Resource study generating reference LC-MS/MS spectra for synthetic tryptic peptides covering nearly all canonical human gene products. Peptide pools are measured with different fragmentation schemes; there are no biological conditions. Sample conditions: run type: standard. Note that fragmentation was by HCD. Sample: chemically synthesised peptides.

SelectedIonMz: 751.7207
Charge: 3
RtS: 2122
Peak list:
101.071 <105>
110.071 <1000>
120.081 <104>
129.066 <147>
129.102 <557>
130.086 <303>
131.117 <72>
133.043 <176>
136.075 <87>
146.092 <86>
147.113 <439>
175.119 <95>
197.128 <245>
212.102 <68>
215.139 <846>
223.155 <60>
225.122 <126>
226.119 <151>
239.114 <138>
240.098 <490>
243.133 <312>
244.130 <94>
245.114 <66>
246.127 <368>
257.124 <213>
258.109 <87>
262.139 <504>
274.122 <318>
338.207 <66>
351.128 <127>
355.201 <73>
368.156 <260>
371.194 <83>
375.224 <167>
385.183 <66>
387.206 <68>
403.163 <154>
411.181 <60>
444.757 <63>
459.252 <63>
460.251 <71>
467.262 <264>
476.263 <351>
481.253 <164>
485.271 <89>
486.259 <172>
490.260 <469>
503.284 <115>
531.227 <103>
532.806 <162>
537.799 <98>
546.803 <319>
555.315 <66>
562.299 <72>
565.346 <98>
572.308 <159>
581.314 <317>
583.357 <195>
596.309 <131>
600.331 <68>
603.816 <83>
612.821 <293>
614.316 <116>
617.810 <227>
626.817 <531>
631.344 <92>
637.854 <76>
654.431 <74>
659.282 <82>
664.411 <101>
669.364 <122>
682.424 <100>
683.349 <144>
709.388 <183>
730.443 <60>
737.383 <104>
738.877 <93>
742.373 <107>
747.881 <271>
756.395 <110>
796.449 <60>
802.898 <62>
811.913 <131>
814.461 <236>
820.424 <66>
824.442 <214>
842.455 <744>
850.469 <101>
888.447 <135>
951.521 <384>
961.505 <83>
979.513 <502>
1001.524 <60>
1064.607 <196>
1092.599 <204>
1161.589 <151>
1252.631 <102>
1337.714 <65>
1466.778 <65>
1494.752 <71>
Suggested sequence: ELLARVC(cam)HLC(cam)IEQQQLDK
Confidence: secure
Molecular formula: C95H161N29O30S2
Theoretical neutral mass: 2252.1406 Da
Explained peaks:
* 101.071 = immonium Q
* 110.071 = immonium H
* 129.102 = y1-H2O+
* 130.086 = y1-NH3+
* 133.043 = immonium C(cam)
* 147.113 = y1+
* 215.139 = a2+
* 225.122 = b2-H2O+
* 240.098 = internal EQ-H2O
* 243.133 = b2+
* 244.130 = y2-H2O+
* 245.114 = y2-NH3+
* 246.127 = internal LC(cam)-CO
* 257.124 = internal QQ
* 258.109 = internal EQ
* 262.139 = y2+
* 274.122 = internal LC(cam)
* 338.207 = b3-H2O+
* 371.194 = y6-H2O++
* 375.224 = y3+
* 385.183 = internal QQQ
* 387.206 = internal LC(cam)I
* 403.163 = internal C(cam)IE
* 411.181 = internal C(cam)HL
* 481.253 = b8-H2O++
* 485.271 = y4-H2O+
* 486.259 = y4-NH3+
* 490.260 = b8++
* 503.284 = y4+
* 531.227 = internal C(cam)IEQ
* 537.799 = b9-H2O++
* 546.803 = b9++
* 565.346 = b5-H2O+
* 583.357 = b5+
* 614.316 = y5-NH3+
* 617.810 = b10-H2O++
* 626.817 = b10++
* 631.344 = y5+
* 654.431 = a6+
* 664.411 = b6-H2O+
* 682.424 = b6+
* 738.877 = b12-H2O++
* 742.373 = y6-NH3+
* 747.881 = b12++
* 802.898 = b13-H2O++
* 811.913 = b13++
* 814.461 = a7+
* 824.442 = b7-H2O+
* 842.455 = b7+
* 888.447 = y7+
* 951.521 = a8+
* 961.505 = b8-H2O+
* 979.513 = b8+
* 1001.524 = y8+
* 1064.607 = a9+
* 1092.599 = b9+
* 1252.631 = b10+
* 1494.752 = b12+